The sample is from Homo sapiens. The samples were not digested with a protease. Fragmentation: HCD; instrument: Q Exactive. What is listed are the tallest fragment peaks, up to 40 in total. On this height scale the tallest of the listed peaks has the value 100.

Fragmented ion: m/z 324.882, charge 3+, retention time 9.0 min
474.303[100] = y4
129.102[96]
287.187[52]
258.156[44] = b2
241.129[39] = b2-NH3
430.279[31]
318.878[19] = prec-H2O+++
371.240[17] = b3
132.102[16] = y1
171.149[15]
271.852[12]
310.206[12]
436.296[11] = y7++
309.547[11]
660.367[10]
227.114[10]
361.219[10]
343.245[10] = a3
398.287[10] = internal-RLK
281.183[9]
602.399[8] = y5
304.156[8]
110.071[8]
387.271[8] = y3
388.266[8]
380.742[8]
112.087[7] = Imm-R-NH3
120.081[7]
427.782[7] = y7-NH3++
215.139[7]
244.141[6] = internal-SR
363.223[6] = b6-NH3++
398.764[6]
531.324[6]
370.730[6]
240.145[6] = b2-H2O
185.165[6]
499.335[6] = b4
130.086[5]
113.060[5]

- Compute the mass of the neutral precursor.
  Using (m/z − 1.00728) × 3, the mass is 971.624 Da.

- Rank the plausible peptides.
  TRLKSRVL
Posterior probability: 99%